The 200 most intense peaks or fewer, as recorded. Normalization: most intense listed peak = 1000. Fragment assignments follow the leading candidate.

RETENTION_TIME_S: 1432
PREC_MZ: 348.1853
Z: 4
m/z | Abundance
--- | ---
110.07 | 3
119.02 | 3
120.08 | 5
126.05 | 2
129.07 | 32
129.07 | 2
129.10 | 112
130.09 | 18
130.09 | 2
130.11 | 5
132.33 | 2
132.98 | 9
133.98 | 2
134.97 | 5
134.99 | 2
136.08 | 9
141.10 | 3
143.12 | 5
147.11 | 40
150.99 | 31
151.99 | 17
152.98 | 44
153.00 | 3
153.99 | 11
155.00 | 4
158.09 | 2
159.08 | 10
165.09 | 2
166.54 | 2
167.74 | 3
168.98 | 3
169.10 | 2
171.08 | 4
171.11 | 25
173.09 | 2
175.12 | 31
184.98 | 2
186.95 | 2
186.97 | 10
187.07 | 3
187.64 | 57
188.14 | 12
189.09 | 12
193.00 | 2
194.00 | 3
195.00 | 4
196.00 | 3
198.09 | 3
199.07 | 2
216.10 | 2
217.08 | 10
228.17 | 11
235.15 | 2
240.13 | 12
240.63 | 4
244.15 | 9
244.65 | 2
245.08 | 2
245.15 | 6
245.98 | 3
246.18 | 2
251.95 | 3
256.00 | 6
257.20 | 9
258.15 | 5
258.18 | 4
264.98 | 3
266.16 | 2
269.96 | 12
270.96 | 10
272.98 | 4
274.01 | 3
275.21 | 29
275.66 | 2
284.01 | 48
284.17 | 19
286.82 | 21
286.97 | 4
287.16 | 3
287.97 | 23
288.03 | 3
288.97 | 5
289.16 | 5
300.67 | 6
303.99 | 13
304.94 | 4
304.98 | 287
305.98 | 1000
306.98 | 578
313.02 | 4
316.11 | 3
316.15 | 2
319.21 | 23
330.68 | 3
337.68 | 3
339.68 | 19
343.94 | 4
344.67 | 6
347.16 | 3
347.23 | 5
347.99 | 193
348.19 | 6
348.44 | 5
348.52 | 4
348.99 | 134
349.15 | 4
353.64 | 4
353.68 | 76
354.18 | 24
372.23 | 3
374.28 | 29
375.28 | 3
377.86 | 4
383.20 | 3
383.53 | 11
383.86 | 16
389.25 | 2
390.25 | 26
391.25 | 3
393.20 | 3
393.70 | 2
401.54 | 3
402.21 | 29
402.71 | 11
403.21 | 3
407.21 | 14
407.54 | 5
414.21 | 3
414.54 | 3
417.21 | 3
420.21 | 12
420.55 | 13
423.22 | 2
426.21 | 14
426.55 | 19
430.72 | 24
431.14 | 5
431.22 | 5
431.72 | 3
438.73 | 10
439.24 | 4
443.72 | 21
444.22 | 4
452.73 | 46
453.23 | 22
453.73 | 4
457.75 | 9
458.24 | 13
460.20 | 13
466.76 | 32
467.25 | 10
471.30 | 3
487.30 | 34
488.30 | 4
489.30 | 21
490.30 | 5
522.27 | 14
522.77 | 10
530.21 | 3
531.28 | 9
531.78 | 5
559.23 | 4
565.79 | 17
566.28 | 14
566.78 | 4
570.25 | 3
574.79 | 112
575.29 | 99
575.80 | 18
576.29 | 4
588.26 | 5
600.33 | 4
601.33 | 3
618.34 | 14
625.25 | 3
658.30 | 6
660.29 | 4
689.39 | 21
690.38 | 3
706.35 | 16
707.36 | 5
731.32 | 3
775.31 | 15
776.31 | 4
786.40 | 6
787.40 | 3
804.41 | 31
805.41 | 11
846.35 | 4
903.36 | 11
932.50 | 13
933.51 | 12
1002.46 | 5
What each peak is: 147.11 [y1 +K]; 275.21 [y2 +K]; 374.28 [y3 +V]; 187.64 [y3++]; 489.30 [y4 +D]; 618.34 [y5 +E]; 689.39 [y6 +A]; 804.41 [y7 +D]; 932.50 [y8 +K]; 466.76 [y8++]; 574.79 [y10++ +SE]; 383.53 [y10+++]; 407.21 [y11+++ +A]; 426.21 [y12+++ +G]; 171.11 [b2 +LG]; 129.10 [y1-H2O]; 130.09 [y1-NH3]; 257.20 [y2-H2O]; 258.18 [y2-NH3]; 471.30 [y4-H2O]; 300.67 [y5-H2O++]; 786.40 [y7-H2O]; 393.70 [y7-H2O++]; 457.75 [y8-H2O++]; 522.27 [y9-H2O++]; 565.79 [y10-H2O++]; 143.12 [a2]; 348.19 [precursor++++]; 130.11 [y1-H2O 13C]; 188.14 [y3++ 13C]; 348.44 [precursor++++ 13C]; 375.28 [y3 13C]; 407.54 [y11+++ 13C]; 426.55 [y12+++ 13C]; 467.25 [y8++ 13C]; 490.30 [y4 13C]; 522.77 [y9-H2O++ 13C]; 575.29 [y10++ 13C]; 575.80 [y10++ 13C2]; 576.29 [y10++ 13C3]; 787.40 [y7-H2O 13C]; 805.41 [y7 13C]; 933.51 [y8 13C]
Best match: LGASEKDAEDVKK (confidence 99%)
Elemental formula: C58H100N16O23; Calculated mass: 1388.7147 Da; Intensity explained: 21%; Source protein: Serine/threonine-protein kinase N2 (PKN2, Q16513); Observed mass: 1388.712 Da; Residues whose order the peaks leave open: S4-E5

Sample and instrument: organism=Homo sapiens. Digestion: trypsin. Fragmentation method: HCD.